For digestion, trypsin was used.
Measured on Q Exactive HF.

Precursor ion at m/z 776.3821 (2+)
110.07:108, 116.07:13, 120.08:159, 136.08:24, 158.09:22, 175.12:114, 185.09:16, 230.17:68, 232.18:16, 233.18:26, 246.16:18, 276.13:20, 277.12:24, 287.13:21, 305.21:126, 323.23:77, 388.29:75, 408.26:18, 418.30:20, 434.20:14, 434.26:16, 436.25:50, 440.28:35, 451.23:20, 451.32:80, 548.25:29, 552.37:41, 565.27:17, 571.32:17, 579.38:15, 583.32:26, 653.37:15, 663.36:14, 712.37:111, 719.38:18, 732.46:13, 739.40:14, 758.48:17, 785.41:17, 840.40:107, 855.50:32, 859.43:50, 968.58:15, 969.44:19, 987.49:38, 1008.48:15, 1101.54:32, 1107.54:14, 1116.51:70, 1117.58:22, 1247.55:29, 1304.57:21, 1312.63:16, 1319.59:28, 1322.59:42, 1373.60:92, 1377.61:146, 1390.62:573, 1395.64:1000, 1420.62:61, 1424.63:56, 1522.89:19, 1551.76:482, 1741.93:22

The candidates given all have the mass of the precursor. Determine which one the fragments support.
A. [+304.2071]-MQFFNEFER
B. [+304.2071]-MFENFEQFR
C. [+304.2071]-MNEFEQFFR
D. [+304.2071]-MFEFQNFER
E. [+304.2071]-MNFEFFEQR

D, that is, [+304.2071]-MFEFQNFER.

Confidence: near certain
Annotated peaks: F immonium 120.08, y1-NH3 158.09, y1 175.12, y2-NH3 287.13, whole tag 305.21, a1 408.26, y3-NH3 434.20, b1 436.25, y3 451.23, y4-NH3 548.25, y4 565.27, b2 583.32, b3 712.37, y6 840.40, b4 859.43, y7 969.44, b5 987.49, b6 1101.54, y8 1116.51, precursor 1551.76